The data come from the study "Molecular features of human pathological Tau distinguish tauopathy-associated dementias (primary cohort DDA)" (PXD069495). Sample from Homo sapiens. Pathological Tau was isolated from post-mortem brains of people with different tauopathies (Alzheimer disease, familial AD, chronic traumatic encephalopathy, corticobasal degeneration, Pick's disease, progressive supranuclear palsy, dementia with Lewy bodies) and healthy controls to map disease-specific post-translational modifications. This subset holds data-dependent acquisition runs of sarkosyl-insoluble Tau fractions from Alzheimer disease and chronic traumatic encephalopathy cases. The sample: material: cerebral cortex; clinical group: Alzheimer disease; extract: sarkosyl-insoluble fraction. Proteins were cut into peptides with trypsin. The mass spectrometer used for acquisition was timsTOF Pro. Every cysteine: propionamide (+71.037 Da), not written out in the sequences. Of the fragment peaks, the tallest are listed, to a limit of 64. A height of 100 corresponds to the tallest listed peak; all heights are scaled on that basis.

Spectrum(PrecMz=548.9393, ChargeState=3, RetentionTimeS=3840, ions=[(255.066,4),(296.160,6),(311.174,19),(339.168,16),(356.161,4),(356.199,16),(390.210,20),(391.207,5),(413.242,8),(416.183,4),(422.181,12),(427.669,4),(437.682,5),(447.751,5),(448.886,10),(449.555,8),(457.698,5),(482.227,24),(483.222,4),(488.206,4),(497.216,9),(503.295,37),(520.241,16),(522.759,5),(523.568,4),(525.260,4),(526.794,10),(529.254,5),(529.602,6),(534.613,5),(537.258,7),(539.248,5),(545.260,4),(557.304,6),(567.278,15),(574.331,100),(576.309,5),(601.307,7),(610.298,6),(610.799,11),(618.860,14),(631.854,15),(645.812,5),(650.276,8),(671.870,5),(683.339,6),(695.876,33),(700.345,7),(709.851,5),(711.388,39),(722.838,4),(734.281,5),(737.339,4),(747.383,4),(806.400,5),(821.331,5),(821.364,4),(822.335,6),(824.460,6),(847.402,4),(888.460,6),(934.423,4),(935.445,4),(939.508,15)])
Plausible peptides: no reliable match